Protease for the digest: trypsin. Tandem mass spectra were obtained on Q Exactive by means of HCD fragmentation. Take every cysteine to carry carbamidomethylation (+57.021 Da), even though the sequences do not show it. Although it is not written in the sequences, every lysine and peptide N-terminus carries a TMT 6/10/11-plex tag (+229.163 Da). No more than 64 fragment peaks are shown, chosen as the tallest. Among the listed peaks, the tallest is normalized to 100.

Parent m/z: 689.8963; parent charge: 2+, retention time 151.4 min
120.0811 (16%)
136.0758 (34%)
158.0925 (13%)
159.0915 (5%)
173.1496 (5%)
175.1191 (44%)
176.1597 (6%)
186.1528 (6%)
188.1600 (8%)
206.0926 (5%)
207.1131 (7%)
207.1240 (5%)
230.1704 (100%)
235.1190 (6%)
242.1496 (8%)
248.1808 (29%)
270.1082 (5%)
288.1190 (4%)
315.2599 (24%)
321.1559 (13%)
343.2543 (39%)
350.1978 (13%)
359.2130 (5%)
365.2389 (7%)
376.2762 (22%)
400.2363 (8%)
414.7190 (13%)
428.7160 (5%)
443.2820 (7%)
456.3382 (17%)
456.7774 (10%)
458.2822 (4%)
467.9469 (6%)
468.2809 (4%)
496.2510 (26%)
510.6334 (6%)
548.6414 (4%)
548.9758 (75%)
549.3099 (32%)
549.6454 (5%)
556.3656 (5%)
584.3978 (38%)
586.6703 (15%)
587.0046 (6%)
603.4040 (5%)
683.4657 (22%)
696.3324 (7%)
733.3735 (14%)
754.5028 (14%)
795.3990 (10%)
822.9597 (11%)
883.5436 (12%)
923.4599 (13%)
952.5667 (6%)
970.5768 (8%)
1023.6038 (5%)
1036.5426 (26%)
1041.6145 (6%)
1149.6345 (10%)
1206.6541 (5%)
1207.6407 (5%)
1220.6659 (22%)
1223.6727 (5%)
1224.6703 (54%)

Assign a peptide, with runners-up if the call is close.
LLQVAESAYR (very high)

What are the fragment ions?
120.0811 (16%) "unknown"
136.0758 (34%) "immonium Y"
158.0925 (13%) "y1-NH3"
159.0915 (5%) "unknown"
173.1496 (5%) "unknown"
175.1191 (44%) "y1"
176.1597 (6%) "unknown"
186.1528 (6%) "unknown"
188.1600 (8%) "unknown"
206.0926 (5%) "unknown"
207.1131 (7%) "unknown"
207.1240 (5%) "unknown"
230.1704 (100%) "tag ion"
235.1190 (6%) "unknown"
242.1496 (8%) "unknown"
248.1808 (29%) "unknown"
270.1082 (5%) "internal AES-H2O"
288.1190 (4%) "internal AES"
315.2599 (24%) "a1"
321.1559 (13%) "y2-NH3"
343.2543 (39%) "b1"
350.1978 (13%) "unknown"
359.2130 (5%) "unknown"
365.2389 (7%) "unknown"
376.2762 (22%) "unknown"
400.2363 (8%) "unknown"
414.7190 (13%) "unknown"
428.7160 (5%) "unknown"
443.2820 (7%) "unknown"
456.3382 (17%) "b2"
456.7774 (10%) "unknown"
458.2822 (4%) "unknown"
467.9469 (6%) "unknown"
468.2809 (4%) "unknown"
496.2510 (26%) "y4"
510.6334 (6%) "unknown"
548.6414 (4%) "unknown"
548.9758 (75%) "unknown"
549.3099 (32%) "unknown"
549.6454 (5%) "unknown"
556.3656 (5%) "unknown"
584.3978 (38%) "b3"
586.6703 (15%) "unknown"
587.0046 (6%) "unknown"
603.4040 (5%) "unknown"
683.4657 (22%) "b4"
696.3324 (7%) "y6"
733.3735 (14%) "unknown"
754.5028 (14%) "b5"
795.3990 (10%) "y7"
822.9597 (11%) "unknown"
883.5436 (12%) "b6"
923.4599 (13%) "y8"
952.5667 (6%) "b7-H2O"
970.5768 (8%) "b7"
1023.6038 (5%) "b8-H2O"
1036.5426 (26%) "y9"
1041.6145 (6%) "b8"
1149.6345 (10%) "unknown"
1206.6541 (5%) "unknown"
1207.6407 (5%) "unknown"
1220.6659 (22%) "unknown"
1223.6727 (5%) "unknown"
1224.6703 (54%) "unknown"